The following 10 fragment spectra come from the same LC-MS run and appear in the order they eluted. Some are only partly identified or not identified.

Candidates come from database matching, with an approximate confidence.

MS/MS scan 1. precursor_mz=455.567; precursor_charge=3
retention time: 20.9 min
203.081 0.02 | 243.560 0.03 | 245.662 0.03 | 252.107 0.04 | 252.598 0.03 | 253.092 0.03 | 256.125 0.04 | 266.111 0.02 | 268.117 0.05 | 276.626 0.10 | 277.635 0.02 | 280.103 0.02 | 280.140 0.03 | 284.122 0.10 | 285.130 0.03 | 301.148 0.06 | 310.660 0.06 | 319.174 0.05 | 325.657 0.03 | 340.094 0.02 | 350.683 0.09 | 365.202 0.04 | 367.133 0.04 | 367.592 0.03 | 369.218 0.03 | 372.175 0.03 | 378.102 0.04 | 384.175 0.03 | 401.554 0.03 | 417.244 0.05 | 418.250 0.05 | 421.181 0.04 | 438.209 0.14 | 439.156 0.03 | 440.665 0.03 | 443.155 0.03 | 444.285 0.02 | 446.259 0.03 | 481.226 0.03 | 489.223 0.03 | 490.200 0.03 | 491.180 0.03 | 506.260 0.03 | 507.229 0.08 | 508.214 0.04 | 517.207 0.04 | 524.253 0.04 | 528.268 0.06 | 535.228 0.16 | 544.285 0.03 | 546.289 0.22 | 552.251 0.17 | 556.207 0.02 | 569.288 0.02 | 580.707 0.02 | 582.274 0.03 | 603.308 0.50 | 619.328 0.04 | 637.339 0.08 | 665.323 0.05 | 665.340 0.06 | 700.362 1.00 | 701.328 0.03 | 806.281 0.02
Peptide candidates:
- [Carbamidomethyl]-KDHNIPGELER 0.70
Assignments:
- internal HN, 252.107
- internal DH, 253.092
- b4-NH3++, 268.117
- b4++, 276.626
- b2-NH3+, 284.122
- b2+, 301.148
- y6++, 350.683
- internal DHN, 367.133
- internal ELE, 372.175
- y3+, 417.244
- b3-NH3+, 421.181
- b3+, 438.209
- a4+, 524.253
- y4-H2O+, 528.268
- b4-NH3+, 535.228
- y4+, 546.289
- b4+, 552.251
- y5+, 603.308
- a5+, 637.339
- b5+, 665.340
- y6+, 700.362

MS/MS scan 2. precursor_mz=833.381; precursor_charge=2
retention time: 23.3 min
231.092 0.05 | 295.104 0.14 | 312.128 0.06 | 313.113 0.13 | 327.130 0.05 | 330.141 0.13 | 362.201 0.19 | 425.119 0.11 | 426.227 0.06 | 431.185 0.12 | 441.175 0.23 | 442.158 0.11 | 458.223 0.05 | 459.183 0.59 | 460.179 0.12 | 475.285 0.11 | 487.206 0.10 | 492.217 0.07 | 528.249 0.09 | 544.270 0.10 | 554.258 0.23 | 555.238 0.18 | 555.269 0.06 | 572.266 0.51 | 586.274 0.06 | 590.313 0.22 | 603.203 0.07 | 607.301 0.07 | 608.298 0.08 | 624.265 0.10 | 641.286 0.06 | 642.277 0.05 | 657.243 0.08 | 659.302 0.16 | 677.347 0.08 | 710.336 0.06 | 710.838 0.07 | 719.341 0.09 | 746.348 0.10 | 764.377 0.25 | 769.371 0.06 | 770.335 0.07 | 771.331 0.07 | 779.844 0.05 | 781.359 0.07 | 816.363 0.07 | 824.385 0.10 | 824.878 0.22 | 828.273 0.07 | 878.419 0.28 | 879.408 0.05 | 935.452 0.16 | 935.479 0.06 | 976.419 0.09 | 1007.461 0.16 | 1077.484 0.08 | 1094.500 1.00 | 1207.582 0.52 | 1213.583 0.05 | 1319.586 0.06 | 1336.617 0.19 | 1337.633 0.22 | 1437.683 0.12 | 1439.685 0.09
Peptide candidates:
- NNTEISENSSDLSQK 0.99
Assignments:
- b3-H2O+, 312.128
- b3-NH3+, 313.113
- b3+, 330.141
- y3+, 362.201
- a4+, 431.185
- b4-H2O+, 441.175
- b4-NH3+, 442.158
- internal NTEI, 458.223
- b4+, 459.183
- y4+, 475.285
- a5+, 544.270
- b5-H2O+, 554.258
- b5-NH3+, 555.238
- b5+, 572.266
- y5+, 590.313
- b6-H2O+, 641.286
- b6-NH3+, 642.277
- b6+, 659.302
- y6+, 677.347
- y13-H2O++, 710.336
- y13-H2O++ isotope, 710.838
- y13++, 719.341
- y7+, 764.377
- b7-H2O+, 770.335
- parent-H2O++, 824.385
- parent-NH3++, 824.878
- y8+, 878.419
- y9+, 1007.461
- y10-NH3+, 1077.484
- y10+, 1094.500
- y11+, 1207.582
- y12-NH3+, 1319.586
- y12+, 1336.617
- y13+, 1437.683

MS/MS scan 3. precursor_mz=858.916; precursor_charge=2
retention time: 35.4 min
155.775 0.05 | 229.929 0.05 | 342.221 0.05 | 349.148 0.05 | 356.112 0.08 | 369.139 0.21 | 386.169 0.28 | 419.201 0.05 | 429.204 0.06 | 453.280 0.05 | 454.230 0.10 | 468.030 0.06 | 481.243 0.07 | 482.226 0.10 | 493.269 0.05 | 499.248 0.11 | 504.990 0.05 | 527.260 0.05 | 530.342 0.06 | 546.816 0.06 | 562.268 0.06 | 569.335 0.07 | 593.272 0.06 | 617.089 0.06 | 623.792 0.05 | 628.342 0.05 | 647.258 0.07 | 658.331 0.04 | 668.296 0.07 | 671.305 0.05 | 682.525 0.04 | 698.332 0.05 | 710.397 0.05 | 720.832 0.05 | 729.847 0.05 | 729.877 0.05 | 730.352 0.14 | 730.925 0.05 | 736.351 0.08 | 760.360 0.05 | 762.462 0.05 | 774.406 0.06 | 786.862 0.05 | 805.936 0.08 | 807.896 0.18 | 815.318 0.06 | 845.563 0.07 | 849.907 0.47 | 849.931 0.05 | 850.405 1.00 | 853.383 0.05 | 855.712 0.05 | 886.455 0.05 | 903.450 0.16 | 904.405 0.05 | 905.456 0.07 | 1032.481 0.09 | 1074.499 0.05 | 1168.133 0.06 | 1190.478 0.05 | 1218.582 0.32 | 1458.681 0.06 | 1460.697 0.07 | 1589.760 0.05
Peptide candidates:
- QQEIWEEEDLNRK 0.99
Assignments:
- b3-NH3+, 369.139
- b3+, 386.169
- b4-H2O+, 481.243
- b4-NH3+, 482.226
- b4+, 499.248
- y4+, 530.342
- y5-NH3+, 628.342
- b5-NH3+, 668.296
- y6+, 774.406
- parent-H2O++, 849.907
- parent-NH3++, 850.405
- y7+, 903.450
- y8+, 1032.481
- y9+, 1218.582
- y11+, 1460.697

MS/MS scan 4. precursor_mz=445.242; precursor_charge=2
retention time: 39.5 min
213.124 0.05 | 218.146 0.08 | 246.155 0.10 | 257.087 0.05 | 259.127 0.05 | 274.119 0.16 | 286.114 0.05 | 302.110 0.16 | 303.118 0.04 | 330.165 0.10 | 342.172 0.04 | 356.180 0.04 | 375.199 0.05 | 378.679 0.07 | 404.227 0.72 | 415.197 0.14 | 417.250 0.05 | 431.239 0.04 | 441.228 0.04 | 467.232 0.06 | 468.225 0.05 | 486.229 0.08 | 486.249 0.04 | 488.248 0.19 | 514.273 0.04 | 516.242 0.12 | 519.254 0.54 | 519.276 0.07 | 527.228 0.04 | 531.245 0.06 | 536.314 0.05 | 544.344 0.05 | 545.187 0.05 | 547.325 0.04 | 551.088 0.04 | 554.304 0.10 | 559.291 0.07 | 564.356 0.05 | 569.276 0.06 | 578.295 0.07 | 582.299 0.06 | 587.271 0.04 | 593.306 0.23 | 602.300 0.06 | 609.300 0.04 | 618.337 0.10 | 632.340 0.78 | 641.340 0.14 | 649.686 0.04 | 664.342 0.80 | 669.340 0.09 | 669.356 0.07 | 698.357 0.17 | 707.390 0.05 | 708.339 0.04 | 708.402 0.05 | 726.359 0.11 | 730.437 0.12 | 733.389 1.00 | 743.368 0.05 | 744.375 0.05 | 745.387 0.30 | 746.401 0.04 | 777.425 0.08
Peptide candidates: no confident match

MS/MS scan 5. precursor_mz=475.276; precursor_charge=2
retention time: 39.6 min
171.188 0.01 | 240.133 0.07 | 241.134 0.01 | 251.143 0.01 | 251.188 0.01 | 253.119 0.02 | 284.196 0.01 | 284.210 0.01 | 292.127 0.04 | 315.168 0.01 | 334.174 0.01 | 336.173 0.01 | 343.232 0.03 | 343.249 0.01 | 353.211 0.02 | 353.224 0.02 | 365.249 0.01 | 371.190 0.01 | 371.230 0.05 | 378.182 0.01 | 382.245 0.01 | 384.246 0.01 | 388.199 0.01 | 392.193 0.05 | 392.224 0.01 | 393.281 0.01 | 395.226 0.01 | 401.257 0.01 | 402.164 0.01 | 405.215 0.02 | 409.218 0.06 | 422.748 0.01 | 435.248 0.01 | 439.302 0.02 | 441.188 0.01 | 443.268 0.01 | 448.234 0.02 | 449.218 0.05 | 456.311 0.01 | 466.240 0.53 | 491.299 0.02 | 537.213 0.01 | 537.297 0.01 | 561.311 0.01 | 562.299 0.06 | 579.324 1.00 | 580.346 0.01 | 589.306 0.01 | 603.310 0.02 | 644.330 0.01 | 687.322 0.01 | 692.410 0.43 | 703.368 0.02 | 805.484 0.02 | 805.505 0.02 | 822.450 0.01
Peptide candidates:
- GSLIIGYAR 0.99
Assignments:
- b3-H2O+, 240.133
- internal IIG, 284.196
- internal GYA, 292.127
- internal IGY, 334.174
- a4+, 343.232
- b4+, 371.230
- y3-NH3+, 392.193
- internal IGYA, 405.215
- y3+, 409.218
- y4-NH3+, 449.218
- y4+, 466.240
- y5-NH3+, 562.299
- y5+, 579.324
- y6+, 692.410
- y7+, 805.484

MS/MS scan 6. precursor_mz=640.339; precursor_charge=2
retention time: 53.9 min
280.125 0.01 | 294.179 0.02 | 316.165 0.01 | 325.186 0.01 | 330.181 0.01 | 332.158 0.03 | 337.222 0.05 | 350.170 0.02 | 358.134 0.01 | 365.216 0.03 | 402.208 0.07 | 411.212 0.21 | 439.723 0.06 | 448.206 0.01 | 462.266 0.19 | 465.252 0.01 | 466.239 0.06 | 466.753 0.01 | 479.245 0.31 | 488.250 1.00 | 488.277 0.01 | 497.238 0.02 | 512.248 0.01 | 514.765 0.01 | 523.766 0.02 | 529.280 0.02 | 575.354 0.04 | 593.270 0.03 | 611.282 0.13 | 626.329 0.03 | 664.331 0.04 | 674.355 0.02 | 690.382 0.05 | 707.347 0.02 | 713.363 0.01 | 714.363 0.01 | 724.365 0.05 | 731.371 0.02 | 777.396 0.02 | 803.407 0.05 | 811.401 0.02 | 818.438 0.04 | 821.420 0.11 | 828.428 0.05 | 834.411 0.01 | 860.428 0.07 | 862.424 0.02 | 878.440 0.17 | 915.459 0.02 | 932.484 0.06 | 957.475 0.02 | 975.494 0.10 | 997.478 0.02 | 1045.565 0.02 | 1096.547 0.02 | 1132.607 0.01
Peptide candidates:
- FSLNQDIPAFK 0.90
Assignments:
- y2+, 294.179
- b3-H2O+, 330.181
- y3+, 365.216
- y4+, 462.266
- y8++, 466.753
- y9-NH3++, 514.765
- y5+, 575.354
- y6+, 690.382
- y7+, 818.438
- b8+, 915.459
- y8+, 932.484
- y9+, 1045.565
- y10+, 1132.607

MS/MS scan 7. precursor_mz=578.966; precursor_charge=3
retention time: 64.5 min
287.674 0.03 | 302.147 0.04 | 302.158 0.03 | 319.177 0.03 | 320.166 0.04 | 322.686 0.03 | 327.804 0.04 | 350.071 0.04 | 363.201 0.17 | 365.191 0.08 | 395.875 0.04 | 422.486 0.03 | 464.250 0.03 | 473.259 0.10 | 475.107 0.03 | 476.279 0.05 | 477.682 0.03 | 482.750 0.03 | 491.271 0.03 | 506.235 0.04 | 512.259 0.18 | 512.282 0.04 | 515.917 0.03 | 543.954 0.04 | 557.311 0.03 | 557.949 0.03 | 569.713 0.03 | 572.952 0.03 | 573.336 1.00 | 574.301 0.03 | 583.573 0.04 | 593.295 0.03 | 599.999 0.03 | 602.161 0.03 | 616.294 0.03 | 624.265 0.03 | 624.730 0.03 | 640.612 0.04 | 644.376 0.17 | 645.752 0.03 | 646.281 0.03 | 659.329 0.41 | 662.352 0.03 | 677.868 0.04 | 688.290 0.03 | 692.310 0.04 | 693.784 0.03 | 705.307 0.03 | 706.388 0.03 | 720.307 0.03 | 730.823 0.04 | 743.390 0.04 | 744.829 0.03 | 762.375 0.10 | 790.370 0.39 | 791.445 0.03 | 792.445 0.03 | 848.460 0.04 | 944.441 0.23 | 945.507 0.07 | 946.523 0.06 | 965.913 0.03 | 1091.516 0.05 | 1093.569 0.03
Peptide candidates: none found

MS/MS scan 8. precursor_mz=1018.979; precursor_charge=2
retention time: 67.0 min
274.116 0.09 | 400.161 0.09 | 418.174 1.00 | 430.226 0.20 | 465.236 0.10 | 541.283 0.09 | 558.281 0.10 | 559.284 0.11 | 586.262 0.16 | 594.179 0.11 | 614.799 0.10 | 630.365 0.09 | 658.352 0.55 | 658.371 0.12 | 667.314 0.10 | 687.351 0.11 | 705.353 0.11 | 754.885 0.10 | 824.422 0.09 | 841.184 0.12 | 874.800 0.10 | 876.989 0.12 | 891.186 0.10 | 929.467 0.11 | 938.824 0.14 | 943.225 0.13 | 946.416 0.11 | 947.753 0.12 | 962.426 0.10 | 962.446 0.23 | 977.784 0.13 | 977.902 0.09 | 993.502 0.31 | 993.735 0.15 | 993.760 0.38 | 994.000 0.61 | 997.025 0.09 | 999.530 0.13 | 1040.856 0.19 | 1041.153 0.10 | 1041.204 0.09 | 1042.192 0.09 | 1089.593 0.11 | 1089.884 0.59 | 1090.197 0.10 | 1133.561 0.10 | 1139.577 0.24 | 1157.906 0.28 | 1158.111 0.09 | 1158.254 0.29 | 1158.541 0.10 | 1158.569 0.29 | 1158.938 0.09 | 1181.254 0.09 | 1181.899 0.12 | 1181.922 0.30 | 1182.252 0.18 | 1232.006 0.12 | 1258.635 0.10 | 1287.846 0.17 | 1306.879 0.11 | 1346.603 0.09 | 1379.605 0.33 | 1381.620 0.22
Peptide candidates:
- [Carbamidomethyl]-FSAPVVPSSFNFGGPAPGMN 0.35
Assignments:
- b2-H2O+, 274.116
- y4-H2O+, 400.161
- y4+, 418.174
- b5+, 559.284
- y6+, 586.262
- b6+, 658.352
- b8-H2O+, 824.422
- b9+, 929.467
- y14+, 1379.605

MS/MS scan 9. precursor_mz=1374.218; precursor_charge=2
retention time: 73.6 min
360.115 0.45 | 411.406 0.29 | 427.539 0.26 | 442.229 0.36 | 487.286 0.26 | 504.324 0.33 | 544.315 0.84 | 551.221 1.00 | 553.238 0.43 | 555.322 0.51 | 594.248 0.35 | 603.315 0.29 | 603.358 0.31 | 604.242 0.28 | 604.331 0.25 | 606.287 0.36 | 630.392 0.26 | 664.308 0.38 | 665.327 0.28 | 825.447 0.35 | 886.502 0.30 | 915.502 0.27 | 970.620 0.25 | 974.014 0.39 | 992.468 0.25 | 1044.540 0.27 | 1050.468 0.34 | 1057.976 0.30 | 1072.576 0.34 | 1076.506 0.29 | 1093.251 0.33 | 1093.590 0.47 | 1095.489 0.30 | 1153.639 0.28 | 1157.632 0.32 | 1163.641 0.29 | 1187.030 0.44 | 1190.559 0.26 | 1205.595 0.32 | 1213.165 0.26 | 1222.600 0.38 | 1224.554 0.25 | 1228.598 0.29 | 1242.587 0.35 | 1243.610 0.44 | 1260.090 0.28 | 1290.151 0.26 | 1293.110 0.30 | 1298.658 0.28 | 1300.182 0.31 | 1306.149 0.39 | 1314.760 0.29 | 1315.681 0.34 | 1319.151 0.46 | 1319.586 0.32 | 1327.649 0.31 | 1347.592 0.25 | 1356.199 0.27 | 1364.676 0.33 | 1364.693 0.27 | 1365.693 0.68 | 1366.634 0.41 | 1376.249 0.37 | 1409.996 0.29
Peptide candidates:
- YC[Carbamidomethyl]VQLSQIQAQISALEEQ[Deamidated]LQQIR 0.30
- YC[Carbamidomethyl]VQLSQIQAQISALEEQLQQIR picked at isotope +1 0.05
Assignments (first sequence):
- y4+, 544.315
- b4+, 551.221
- b5+, 664.308
- y7+, 915.502
- b8+, 992.468
- y8+, 1044.540
- y9+, 1157.632
- y11-NH3+, 1298.658
- y11+, 1315.681
- parent-NH3++, 1365.693

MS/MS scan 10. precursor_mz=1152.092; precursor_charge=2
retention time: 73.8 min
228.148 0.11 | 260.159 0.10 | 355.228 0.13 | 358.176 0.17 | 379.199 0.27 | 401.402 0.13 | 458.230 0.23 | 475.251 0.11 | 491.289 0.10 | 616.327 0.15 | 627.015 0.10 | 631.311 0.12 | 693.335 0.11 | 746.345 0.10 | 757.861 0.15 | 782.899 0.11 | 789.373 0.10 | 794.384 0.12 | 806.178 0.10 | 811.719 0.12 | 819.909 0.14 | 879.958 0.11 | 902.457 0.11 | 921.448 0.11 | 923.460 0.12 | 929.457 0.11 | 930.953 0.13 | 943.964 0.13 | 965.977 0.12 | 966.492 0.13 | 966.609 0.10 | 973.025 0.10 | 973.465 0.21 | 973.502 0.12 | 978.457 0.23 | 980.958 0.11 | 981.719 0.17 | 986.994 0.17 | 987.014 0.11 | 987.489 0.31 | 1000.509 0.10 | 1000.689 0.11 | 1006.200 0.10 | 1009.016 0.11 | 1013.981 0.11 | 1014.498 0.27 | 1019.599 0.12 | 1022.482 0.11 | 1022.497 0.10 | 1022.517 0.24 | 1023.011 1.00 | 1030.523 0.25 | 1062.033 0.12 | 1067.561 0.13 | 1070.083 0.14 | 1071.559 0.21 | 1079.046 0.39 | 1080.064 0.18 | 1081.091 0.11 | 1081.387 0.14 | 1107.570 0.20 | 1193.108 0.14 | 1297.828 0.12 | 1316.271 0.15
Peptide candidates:
- VSGYLNLAADLAHNFTDGLAIGA 0.45
Assignments:
- y3+, 260.159
- y7+, 616.327
- b18-H2O++, 921.448
- b19++, 986.994
- b10-NH3+, 987.489
- b20-NH3++, 1013.981
- b20++, 1022.517
- y20++, 1030.523
- b21++, 1079.046
- b22++, 1107.570

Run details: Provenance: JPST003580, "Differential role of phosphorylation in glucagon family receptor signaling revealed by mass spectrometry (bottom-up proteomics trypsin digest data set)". Origin (species): Homo sapiens. The study asks which C-terminal tail residues of glucagon-family class B1 GPCRs (GCGR, GIPR, GLP-1R) become phosphorylated after agonist stimulation. In this bottom-up dataset, HEK293-derived cells transiently expressing FLAG-tagged GCGR or GIPR were stimulated for 10 min with 1 µM native peptide agonist or DMSO vehicle. In a further GCGR experiment, cells were treated with a biotinylated agonist or antagonist and the receptor was enriched on streptavidin. Receptors were immunoprecipitated or enriched and digested with trypsin for phosphopeptide quantification. Conditions of this sample: strain: FreeStyle 293-F; material: cells; treatment: vehicle (DMSO); time: 10 min. The peptides result from digestion with trypsin.